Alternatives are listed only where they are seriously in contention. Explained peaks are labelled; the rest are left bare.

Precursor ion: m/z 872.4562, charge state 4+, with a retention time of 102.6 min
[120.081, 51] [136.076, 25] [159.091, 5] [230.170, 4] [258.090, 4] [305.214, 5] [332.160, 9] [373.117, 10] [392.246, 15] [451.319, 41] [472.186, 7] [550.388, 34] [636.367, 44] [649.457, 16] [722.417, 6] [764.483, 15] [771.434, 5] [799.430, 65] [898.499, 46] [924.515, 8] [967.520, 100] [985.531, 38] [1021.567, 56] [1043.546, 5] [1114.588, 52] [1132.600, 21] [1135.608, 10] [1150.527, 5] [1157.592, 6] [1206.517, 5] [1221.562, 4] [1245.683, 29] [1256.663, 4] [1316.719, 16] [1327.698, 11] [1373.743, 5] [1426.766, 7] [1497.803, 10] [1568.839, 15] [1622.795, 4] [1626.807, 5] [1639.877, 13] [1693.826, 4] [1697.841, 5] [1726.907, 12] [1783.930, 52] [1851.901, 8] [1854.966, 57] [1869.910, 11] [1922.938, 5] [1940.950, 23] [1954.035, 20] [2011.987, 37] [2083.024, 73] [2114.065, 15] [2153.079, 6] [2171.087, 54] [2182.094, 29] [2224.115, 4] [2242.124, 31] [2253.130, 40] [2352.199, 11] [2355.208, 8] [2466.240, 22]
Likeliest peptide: unknown

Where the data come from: The sample was obtained from Rattus norvegicus. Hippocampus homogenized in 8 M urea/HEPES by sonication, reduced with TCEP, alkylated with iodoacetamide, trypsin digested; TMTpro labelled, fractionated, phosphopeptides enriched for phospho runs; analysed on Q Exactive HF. Recorded for this sample: material: hippocampus; time: aged (70 weeks old at start); tmt mix: ethanol gavage and water gavage rats; fraction: 21. Protein digestion was performed with trypsin. The instrument in this experiment was Q Exactive HF.